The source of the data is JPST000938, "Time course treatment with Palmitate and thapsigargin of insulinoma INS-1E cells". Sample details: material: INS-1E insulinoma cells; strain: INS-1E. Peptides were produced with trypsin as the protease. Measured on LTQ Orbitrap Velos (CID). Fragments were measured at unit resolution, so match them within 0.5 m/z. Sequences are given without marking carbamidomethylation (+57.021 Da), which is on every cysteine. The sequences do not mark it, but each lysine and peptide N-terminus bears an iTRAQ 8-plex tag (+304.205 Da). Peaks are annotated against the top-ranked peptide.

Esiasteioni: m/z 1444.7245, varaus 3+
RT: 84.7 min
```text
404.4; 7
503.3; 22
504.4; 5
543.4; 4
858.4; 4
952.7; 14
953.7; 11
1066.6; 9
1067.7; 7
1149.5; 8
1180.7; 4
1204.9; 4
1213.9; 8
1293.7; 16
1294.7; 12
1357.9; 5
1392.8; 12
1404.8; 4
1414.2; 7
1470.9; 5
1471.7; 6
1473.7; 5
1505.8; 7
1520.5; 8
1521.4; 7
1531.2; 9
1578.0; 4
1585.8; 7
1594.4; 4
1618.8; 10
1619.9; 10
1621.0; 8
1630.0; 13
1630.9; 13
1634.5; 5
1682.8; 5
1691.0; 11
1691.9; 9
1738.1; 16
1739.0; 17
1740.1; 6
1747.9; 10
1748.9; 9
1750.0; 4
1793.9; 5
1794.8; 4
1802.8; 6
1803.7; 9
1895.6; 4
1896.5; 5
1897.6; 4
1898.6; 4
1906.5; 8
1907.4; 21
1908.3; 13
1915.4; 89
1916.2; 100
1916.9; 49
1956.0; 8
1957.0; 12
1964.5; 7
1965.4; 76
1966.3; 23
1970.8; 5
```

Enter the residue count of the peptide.
36 residues long.

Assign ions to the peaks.
1915.4 (y34++), 1965.4 (y35++), 503.3 (b2), 1293.7 (y12), 1738.1 (y31++), 952.7 (y9), 1630.0 (y29++), 1294.7 (y12 M+1), 1392.8 (y13), 953.7 (y9 M+1), 1691.0 (b27++), 1618.8 (y15), 1619.9 (y15 M+1), 1747.9 (y16), 1066.6 (y10), 1748.9 (y16 M+1), 1213.9 (y21++), 1149.5 (y20++), 1906.5 (y34-H2O++), 1956.0 (y35-H2O++), 1520.5 (b24++), 1505.8 (y14), 1067.7 (y10 M+1), 404.4 (b1), 1414.2 (b22++), 1802.8 (y32++), 1470.9 (b23++), 1357.9 (b21++), 504.4 (b2 M+1), 1473.7 (b11), 1895.6 (b31++), 858.4 (b5), 1594.4 (y28++), 543.4 (y5)

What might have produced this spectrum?
1. VVPEESEAQAEGCSEERTYEELLVNLNPIAQPLASR, 99%